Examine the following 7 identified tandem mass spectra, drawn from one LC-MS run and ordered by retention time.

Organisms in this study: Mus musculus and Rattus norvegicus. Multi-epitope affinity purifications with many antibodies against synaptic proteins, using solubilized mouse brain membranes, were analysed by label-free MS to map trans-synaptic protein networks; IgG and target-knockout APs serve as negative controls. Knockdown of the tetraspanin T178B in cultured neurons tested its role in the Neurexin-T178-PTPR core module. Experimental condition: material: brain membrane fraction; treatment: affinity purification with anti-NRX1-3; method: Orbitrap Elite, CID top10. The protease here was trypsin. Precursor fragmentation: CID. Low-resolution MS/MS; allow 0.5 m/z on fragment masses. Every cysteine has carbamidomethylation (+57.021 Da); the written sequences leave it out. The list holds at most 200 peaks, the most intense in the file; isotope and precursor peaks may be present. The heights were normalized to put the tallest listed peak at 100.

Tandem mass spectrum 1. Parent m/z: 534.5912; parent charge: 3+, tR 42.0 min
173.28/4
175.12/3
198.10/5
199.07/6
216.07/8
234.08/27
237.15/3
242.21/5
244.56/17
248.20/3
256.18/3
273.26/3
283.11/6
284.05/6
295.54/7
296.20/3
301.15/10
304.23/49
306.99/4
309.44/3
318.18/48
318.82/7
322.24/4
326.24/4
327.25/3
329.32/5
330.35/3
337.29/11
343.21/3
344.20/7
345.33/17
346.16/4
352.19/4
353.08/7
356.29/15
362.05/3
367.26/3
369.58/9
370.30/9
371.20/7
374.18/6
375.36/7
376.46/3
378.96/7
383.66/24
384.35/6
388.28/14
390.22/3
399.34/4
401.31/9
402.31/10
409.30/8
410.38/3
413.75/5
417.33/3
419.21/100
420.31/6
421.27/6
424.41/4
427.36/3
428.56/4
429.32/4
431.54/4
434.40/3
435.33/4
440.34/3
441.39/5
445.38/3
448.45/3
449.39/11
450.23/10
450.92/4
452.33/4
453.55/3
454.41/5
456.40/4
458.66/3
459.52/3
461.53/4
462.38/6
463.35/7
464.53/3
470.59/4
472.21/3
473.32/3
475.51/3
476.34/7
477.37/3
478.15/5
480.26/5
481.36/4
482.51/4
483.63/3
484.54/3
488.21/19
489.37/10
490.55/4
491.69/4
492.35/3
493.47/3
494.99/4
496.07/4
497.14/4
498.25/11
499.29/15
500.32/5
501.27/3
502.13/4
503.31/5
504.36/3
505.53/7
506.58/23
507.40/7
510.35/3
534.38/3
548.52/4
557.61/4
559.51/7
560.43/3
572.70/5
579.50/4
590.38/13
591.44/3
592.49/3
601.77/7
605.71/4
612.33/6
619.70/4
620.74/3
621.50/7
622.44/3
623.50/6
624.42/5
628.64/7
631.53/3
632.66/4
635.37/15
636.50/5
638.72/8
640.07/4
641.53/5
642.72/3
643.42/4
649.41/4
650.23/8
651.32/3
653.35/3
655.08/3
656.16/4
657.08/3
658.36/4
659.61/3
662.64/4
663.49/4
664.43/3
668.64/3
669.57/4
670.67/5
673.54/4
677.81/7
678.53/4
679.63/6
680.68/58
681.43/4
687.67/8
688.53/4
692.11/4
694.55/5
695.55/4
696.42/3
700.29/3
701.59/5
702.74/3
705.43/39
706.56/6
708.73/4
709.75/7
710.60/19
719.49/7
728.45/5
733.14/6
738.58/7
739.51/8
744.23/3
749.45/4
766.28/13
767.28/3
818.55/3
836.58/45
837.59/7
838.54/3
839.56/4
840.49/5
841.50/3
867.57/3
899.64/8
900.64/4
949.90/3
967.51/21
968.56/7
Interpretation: HVHNFMMDTQLTK
How sure: very strong
Intensity explained: 23%
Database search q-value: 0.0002
Peaks accounted for:
318.18  b5++
836.58  y7+
705.43  y6+
383.66  b6++
506.58  b8++
967.51  y8+
488.21  b4+
356.29  b3-H2O+
635.37  b5+
766.28  b6+
590.38  y5+
449.39  b7++
489.37  y4+
968.56  y8+ isotope
837.59  y7+ isotope
706.56  y6+ isotope
636.50  b5+ isotope
490.55  y4+ isotope
591.44  y5+ isotope
237.15  b2+
248.20  y2+
767.28  b6+ isotope

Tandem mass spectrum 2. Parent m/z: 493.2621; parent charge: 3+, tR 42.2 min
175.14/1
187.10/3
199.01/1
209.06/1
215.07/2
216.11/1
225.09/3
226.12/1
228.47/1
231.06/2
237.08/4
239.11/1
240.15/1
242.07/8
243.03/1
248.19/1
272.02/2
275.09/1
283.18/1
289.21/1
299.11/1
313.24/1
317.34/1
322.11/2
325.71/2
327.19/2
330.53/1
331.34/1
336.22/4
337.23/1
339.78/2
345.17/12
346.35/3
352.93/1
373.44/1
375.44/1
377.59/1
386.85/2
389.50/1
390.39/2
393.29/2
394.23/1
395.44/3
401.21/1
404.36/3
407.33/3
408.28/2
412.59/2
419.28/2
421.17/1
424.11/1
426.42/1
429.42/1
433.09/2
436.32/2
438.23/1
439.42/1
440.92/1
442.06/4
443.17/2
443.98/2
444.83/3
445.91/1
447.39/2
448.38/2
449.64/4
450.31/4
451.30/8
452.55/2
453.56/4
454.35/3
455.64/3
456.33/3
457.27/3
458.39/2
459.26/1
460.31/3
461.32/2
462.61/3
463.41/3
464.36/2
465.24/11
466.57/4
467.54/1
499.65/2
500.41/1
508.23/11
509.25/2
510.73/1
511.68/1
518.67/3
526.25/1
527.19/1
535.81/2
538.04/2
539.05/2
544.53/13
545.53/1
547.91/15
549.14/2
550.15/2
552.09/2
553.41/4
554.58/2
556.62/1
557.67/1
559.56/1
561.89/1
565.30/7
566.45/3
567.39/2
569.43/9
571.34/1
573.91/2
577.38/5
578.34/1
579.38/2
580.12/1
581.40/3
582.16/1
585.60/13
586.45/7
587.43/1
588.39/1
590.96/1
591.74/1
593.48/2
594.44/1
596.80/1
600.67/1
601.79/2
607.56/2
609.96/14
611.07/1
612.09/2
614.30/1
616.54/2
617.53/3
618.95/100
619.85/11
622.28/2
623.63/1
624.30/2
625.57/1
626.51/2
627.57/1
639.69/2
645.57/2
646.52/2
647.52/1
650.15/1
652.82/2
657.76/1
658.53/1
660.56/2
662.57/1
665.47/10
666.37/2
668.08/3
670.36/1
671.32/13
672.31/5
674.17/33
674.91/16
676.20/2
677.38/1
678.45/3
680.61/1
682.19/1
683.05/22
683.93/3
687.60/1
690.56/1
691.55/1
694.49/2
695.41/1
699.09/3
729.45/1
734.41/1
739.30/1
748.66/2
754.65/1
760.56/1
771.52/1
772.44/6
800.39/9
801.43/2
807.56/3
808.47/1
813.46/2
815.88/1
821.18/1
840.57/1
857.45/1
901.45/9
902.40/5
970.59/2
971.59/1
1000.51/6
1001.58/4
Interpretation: LQVHVTEYYPTK
How sure: very strong
Intensity explained: 41%
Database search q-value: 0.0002
Peaks accounted for:
618.95  y10++
674.17  y11-H2O++ or y11-NH3++
683.05  y11++
609.96  y10-H2O++
671.32  y5+
345.17  y3+
508.23  y4+
901.45  y7+
569.43  y9++
800.39  y6+
242.07  b2+
451.30  y7++
1000.51  y8+
577.38  b5+
672.31  y5+ isotope
902.40  y7+ isotope
1001.58  y8+ isotope
678.45  b6+
460.31  b4-H2O+
225.09  b2-NH3+
801.43  y6+ isotope
509.25  y4+ isotope
578.34  b5+ isotope

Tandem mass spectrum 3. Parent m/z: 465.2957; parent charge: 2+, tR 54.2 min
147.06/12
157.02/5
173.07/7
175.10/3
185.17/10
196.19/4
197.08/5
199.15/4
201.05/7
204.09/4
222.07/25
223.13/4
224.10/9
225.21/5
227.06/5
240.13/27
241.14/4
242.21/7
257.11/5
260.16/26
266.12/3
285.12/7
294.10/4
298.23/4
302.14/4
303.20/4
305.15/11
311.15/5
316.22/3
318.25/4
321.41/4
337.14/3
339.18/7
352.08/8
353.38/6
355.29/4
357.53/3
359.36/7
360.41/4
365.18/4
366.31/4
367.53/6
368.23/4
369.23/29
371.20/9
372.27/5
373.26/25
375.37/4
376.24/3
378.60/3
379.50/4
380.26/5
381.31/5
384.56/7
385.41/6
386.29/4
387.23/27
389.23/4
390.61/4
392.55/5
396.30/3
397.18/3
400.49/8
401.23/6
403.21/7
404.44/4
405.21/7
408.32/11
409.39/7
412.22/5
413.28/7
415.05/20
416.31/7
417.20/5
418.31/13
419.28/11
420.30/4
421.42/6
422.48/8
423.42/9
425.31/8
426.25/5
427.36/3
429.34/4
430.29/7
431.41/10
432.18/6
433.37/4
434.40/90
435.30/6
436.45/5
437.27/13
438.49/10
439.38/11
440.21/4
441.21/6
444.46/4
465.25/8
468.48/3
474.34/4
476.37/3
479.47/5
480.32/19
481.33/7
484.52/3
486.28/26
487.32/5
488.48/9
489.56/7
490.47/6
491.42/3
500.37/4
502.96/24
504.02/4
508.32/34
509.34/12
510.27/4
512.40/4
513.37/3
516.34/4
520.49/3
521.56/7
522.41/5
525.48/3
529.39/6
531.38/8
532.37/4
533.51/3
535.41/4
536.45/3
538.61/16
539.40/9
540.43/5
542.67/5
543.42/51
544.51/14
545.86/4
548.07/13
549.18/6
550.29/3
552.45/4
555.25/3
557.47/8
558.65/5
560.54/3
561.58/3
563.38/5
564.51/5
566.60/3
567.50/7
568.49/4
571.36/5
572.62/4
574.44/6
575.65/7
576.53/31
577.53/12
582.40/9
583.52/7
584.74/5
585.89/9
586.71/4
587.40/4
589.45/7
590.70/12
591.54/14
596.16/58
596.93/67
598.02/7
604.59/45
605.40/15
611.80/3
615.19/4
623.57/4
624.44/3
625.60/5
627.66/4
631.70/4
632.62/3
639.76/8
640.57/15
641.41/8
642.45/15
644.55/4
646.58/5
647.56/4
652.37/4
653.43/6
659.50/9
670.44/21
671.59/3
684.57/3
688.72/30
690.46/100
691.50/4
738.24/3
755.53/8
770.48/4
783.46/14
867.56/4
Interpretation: [-17.0265]-QKFVALLK
How sure: strong
Intensity explained: 23%
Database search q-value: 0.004
Peaks accounted for:
690.46  y6+
543.42  y5+
369.23  b3-H2O+
240.13  b2+
387.23  b3+
260.16  y2+
486.28  b4+
222.07  b2-H2O+
373.26  y3+
670.44  b6+
642.45  a6+
544.51  y5+ isotope
783.46  b7+
147.06  y1+
755.53  a7+
487.32  b4+ isotope
691.50  y6+ isotope
671.59  b6+ isotope

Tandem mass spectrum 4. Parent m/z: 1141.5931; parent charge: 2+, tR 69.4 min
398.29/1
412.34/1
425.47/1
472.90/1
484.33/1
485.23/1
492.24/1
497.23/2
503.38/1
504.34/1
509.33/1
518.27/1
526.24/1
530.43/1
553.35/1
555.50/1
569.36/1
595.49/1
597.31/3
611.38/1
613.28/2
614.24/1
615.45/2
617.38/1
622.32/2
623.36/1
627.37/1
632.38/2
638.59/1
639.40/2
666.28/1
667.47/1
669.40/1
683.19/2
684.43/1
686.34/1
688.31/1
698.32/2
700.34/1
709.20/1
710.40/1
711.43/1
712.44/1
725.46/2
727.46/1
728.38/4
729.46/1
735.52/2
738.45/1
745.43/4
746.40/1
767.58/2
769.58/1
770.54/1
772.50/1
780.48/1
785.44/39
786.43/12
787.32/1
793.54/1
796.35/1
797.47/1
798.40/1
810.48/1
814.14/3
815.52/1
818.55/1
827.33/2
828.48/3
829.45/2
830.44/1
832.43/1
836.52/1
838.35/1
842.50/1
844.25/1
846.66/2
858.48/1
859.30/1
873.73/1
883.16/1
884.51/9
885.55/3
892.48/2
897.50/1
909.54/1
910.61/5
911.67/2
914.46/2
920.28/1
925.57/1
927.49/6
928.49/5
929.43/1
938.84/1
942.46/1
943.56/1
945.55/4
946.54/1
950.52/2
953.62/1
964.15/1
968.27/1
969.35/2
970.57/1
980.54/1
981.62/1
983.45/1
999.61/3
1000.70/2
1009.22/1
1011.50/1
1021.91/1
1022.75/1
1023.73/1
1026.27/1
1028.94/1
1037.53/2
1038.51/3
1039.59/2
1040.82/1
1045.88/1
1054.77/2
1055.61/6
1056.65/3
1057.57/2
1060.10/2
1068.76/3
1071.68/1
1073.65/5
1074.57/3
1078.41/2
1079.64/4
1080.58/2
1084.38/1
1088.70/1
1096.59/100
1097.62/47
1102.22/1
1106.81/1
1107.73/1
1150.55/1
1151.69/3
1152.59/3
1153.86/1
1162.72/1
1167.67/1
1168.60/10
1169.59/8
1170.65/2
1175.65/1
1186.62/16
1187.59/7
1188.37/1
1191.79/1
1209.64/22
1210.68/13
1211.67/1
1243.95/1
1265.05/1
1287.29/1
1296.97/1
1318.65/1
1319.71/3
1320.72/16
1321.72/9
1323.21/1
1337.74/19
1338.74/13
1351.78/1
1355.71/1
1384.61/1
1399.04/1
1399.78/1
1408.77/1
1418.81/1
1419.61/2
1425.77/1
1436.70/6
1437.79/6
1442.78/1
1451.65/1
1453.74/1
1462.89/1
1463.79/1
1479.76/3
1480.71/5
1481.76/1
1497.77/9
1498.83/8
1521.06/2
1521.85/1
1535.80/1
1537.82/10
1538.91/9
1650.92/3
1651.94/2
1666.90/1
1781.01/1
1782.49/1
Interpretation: TNLDGMITVQLPDVPANENIK
How sure: strong
Intensity explained: 68%
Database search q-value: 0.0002
Peaks accounted for:
1096.59  y10+
1097.62  y10+ isotope
785.44  y7+
1209.64  y11+
1337.74  y12+
1320.72  y12-NH3+
1186.62  b11+
1210.68  y11+ isotope
1338.74  y12+ isotope
786.43  y7+ isotope
1537.82  y14+
1168.60  b11-H2O+
1538.91  y14+ isotope
884.51  y8+
1497.77  b14+
1321.72  y12-NH3+ isotope
1498.83  b14+ isotope
1187.59  b11+ isotope
1055.61  b10-H2O+
927.49  b9-H2O+
1436.70  y13+
1437.79  y13+ isotope
1073.65  b10+
1480.71  b14-NH3+
745.43  b7+
728.38  b7-NH3+
945.55  b9+
1079.64  y10-NH3+
1479.76  b14-H2O+
1319.71  y12-H2O+
885.55  y8+ isotope
999.61  y9+
1650.92  y15+
1074.57  b10+ isotope
828.48  b8-H2O+
1651.94  y15+ isotope
1080.58  y10-NH3+ isotope
1000.70  y9+ isotope
946.54  b9+ isotope
1481.76  b14-NH3+ isotope
729.46  b7-NH3+ isotope
746.40  b7+ isotope

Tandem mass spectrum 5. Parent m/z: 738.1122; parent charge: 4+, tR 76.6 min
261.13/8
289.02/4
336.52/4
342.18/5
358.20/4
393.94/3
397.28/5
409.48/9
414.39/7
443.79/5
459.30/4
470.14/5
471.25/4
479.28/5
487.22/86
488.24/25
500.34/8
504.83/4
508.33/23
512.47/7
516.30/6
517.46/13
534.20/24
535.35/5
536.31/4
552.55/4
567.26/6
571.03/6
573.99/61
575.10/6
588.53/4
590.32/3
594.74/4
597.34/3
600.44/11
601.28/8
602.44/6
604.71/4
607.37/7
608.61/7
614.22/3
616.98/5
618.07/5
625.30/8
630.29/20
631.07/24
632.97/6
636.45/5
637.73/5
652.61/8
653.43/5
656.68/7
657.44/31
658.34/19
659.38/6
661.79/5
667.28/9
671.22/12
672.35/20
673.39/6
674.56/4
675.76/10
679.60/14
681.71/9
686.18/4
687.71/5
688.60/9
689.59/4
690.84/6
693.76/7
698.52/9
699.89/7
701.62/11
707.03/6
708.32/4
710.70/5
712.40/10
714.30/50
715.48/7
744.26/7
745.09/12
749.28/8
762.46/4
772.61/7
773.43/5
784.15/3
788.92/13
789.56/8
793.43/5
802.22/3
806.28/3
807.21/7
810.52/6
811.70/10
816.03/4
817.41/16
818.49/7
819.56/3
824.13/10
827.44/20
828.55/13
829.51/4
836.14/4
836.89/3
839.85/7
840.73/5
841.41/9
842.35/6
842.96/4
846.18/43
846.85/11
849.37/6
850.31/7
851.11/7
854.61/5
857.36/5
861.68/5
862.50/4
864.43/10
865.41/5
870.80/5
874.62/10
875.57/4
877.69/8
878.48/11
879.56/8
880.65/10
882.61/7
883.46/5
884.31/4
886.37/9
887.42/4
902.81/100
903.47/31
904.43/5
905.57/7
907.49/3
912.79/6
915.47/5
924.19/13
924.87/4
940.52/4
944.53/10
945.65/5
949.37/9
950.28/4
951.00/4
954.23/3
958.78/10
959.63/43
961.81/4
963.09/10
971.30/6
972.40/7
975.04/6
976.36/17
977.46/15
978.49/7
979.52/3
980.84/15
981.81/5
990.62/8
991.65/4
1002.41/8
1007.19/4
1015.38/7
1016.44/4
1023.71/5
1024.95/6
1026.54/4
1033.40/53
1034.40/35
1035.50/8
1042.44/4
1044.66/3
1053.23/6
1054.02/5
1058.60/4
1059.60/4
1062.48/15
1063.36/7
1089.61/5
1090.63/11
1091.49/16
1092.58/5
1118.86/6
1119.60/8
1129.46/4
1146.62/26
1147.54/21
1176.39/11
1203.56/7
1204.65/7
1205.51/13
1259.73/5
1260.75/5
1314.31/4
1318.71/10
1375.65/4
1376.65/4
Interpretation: TPYTAPGESEILDLDDELYLGGLPENK
How sure: very strong
Intensity explained: 34%
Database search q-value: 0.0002
Peaks accounted for:
902.81  y16++
487.22  y4+
573.99  b11++
1033.40  b10+
714.30  y7+
846.18  y15++
1034.40  b10+ isotope
657.44  y6+
1146.62  b11+
488.24  y4+ isotope
534.20  b5+
1147.54  b11+ isotope
827.44  y8+
817.41  b8+
924.19  b17++
828.55  y8+ isotope
600.44  y5+
886.37  b9-H2O+
261.13  y2+
715.48  y7+ isotope
818.49  b8+ isotope
535.35  b5+ isotope
887.42  b9-H2O+ isotope

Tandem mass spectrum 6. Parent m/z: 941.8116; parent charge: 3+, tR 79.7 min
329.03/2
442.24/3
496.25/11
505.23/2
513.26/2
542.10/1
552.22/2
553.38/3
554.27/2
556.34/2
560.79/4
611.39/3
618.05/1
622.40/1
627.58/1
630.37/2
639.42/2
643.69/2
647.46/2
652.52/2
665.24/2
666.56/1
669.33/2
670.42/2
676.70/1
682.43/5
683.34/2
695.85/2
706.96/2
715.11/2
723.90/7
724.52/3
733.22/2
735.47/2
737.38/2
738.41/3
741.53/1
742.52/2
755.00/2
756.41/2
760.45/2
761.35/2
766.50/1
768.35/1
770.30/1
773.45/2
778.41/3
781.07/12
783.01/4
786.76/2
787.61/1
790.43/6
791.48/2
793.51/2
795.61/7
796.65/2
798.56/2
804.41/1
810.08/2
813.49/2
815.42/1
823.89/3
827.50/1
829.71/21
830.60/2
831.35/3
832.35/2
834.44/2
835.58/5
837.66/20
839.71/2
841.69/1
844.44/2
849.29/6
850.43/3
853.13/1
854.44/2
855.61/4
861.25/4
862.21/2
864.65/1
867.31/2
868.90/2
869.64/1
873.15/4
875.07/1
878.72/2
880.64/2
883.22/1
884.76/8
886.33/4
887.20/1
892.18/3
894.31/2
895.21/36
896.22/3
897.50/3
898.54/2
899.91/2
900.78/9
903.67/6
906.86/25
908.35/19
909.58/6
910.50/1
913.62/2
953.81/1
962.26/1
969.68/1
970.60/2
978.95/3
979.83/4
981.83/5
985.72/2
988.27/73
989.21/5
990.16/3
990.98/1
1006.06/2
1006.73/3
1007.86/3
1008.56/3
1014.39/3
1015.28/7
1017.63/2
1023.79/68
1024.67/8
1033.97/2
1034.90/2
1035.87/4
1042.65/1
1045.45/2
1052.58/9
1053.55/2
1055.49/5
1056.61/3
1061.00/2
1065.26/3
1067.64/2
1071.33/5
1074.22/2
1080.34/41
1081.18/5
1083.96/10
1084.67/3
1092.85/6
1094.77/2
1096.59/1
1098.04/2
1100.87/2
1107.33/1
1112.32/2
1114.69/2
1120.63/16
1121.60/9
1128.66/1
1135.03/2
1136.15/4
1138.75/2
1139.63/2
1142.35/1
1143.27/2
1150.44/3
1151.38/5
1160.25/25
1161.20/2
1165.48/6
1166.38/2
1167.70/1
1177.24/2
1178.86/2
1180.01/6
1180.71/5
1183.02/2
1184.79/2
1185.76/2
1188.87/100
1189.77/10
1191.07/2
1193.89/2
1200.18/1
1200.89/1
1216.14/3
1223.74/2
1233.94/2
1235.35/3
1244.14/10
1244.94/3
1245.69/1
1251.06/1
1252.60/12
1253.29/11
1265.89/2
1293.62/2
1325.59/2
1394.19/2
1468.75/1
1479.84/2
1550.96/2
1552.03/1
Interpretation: DGFQGCLASVDLNGRLPDLIADALHR
How sure: very strong
Intensity explained: 50%
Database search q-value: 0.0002
Peaks accounted for:
1188.87  y22++
988.27  y18++
1023.79  y19++ or y9+
1080.34  y20++
895.21  y16++
1160.25  y21++
837.66  y15++
908.35  y8+ or a9+
1120.63  y10+
781.07  y14++
1252.60  y23++
496.25  y4+
1244.14  y23-NH3++ or y23-H2O++
900.78  b17++
1121.60  y10+ isotope
723.90  y13++
849.29  b8+
682.43  y6+
850.43  b8+ isotope
831.35  b8-H2O+
1150.44  b11+
611.39  y5+
832.35  b8-H2O+ isotope
683.34  y6+ isotope

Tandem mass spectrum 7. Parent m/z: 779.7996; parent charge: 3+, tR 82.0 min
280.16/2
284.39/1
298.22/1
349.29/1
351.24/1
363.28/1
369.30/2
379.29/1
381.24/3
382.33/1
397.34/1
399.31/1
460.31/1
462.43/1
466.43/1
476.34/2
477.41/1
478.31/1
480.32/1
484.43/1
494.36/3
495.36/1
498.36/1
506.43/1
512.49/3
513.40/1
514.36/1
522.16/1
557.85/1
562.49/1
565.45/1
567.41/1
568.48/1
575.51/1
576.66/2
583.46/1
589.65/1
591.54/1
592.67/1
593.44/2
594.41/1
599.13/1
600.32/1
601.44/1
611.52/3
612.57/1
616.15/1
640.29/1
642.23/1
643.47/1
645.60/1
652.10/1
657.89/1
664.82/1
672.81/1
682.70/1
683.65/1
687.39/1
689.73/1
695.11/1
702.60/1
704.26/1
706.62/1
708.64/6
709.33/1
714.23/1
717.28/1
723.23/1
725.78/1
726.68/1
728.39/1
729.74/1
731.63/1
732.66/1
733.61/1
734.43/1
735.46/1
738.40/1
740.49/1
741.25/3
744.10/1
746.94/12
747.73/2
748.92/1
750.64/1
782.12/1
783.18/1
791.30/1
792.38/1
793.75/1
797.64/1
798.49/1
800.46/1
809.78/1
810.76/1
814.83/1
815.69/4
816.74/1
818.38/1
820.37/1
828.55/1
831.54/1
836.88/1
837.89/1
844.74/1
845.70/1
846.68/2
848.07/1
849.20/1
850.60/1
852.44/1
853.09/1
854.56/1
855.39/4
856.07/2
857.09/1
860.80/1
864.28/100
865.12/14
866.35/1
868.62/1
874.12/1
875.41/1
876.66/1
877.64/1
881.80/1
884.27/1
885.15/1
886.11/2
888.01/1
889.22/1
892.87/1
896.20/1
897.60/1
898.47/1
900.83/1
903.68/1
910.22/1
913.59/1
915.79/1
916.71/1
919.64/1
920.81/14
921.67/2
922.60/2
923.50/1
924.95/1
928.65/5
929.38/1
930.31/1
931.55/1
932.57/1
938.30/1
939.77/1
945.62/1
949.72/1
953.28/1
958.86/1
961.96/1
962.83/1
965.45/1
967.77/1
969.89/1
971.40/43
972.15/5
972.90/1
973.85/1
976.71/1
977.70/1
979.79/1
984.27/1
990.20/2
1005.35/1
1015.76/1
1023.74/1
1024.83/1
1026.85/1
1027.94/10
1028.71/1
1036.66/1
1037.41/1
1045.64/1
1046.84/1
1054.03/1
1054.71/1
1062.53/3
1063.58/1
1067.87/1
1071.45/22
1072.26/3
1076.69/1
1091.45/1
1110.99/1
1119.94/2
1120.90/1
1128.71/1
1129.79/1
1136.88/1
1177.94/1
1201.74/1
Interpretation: VPSITLPPTFRPLLTIIETTK
How sure: strong
Intensity explained: 53%
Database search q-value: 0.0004
Peaks accounted for:
864.28  y15++
971.40  y17++
1071.45  y19++
920.81  y16++
746.94  y20+++
1027.94  y18++
815.69  y14++
611.52  b6+
576.66  y15+++
612.57  b6+ isotope